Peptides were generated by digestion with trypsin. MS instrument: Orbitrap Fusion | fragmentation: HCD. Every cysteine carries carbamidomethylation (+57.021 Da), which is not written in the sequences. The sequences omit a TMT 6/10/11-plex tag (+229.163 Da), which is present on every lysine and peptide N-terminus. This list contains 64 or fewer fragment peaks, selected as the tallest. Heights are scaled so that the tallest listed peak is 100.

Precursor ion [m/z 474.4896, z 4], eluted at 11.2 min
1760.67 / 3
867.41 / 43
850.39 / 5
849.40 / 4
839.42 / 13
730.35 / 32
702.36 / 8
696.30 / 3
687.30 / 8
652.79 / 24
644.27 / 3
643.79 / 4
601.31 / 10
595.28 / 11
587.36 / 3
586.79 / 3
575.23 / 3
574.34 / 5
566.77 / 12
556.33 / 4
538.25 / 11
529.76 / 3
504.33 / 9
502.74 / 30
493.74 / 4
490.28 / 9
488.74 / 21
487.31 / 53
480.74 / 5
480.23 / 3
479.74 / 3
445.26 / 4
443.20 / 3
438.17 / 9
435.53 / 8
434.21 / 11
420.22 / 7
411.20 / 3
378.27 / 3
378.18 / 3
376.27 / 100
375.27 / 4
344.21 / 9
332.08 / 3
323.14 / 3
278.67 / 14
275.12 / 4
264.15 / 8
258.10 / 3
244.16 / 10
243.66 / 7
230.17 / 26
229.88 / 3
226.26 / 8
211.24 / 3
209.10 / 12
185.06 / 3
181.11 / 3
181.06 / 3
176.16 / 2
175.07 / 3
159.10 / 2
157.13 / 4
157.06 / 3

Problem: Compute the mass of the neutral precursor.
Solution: 1893.929 Da, found by subtracting 1.00728 from the m/z and multiplying the difference by 4.

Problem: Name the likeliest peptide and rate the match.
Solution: NEQEHHAGGDSQK
Reliability: 99%

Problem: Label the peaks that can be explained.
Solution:
181.11	int. HA-CO
209.10	int. HA
230.17	intact tag
244.16	y2-NH3^2+
275.12	int. HH
344.21	b1
376.27	y1
378.18	b8^3+
434.21	b5^2+
435.53	b10^3+
445.26	a2
487.31	y2-NH3
493.74	b6-H2O^2+
502.74	b6^2+
504.33	y2
538.25	b7^2+
566.77	b8^2+
574.34	y3-NH3
595.28	b9^2+
601.31	b3
643.79	b10-H2O^2+
644.27	b10-NH3^2+
652.79	b10^2+
687.30	b11-H2O^2+
696.30	b11^2+
702.36	a4
730.35	b4
839.42	a5
849.40	b5-H2O
850.39	b5-NH3
867.41	b5

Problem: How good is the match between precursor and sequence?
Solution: Calculated m/z: 474.4907; error: -2.2 ppm.

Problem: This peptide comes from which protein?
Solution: N-acetylgalactosaminyltransferase 7 (GALNT7, Q86SF2), residues 93 to 105.

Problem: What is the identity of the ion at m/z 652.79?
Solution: At m/z 652.79 the ion is b10^2+, which denotes the first 10 residues (NEQEHHAGGD), charge 2+.

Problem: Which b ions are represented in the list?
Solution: b1, b3, b4, b5, b6, b7, b8, b9, b10 and b11.